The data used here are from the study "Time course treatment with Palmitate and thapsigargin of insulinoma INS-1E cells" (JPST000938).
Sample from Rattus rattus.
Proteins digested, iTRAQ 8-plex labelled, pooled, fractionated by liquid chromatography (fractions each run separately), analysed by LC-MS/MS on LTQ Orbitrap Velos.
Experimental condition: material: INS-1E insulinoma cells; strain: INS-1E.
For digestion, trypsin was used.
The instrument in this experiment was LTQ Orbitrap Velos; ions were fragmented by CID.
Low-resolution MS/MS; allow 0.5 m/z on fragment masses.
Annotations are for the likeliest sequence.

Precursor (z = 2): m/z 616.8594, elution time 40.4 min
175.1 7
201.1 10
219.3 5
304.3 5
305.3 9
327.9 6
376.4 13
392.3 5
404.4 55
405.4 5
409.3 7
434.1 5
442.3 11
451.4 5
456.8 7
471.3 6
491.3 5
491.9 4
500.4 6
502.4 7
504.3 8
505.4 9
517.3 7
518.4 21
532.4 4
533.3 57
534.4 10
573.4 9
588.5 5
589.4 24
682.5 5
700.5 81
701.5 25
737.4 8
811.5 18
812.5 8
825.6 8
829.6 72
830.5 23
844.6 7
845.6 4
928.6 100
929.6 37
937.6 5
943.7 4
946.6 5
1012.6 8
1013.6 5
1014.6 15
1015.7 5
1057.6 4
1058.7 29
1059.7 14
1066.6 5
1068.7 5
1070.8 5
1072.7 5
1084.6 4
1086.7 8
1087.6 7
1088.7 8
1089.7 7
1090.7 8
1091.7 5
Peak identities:
* 175.1 = y1 +R
* 502.4 = y4 +IVD
* 700.5 = y6 +PT
* 829.6 = y7 +E
* 404.4 = b1 +(itraq8)-V
* 533.3 = b2 +E
* 844.6 = b5 +PTI
* 943.7 = b6 +V
* 1058.7 = b7 +D
* 682.5 = y6-H2O
* 811.5 = y7-H2O
* 376.4 = a1
* 505.4 = a2
* 405.4 = b1 isotope
* 534.4 = b2 isotope
* 701.5 = y6 isotope
* 830.5 = y7 isotope
* 845.6 = b5 isotope
* 1059.7 = b7 isotope
Likeliest peptide: (itraq8)-VEPTIVDR
Certainty: secure, 98%
Competing matches: none
Mods: an iTRAQ 8-plex tag on the N-terminus
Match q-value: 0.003
From protein: Zinc finger protein 609 (Zfp609, D4ACN4)
Position in protein: 480-487
Neutral mass: 1231.704 Da
Residues the ladder does not order: P3-T4